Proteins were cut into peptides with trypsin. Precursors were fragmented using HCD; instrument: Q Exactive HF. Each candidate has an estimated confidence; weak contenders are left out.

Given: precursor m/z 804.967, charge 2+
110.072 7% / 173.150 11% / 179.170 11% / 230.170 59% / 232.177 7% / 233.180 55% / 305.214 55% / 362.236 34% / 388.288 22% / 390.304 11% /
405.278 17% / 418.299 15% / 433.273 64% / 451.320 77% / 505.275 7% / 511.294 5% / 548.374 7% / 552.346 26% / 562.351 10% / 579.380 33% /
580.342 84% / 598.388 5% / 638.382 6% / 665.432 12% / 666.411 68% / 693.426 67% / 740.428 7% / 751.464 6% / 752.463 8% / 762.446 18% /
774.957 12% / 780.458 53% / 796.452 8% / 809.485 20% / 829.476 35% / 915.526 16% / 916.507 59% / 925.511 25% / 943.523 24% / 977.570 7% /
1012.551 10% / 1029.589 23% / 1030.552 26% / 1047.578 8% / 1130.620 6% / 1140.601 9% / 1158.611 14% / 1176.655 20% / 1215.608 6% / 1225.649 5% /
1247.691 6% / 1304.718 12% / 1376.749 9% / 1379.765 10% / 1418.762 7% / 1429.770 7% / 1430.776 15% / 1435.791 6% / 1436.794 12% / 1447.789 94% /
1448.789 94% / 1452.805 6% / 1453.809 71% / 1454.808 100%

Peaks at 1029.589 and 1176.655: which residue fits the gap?
Observed difference: 147.066. Matching residue: phenylalanine (F). Residue mass: 147.068.

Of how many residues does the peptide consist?
Residue count: 9.

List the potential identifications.
[+304.2071]-GAFLSYSQK[+304.2071]
Match probability: 99%

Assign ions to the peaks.
451.320 y1 | 579.380 y2 | 666.411 y3 | 829.476 y4 | 916.507 y5 | 1029.589 y6 | 1176.655 y7 | 1247.691 y8 | 362.236 b1 | 433.273 b2 | 580.342 b3 | 693.426 b4 | 780.458 b5 | 943.523 b6 | 1030.552 b7 | 1158.611 b8 | 562.351 y2-17 | 762.446 b5-18 | 925.511 b6-18 | 1012.551 b7-18 | 1140.601 b8-18 | 405.278 a2 | 552.346 a3 | 665.432 a4 | 752.463 a5 | 915.526 a6 | 1130.620 a8 | 796.452 p-17^2 | 305.214 whole tag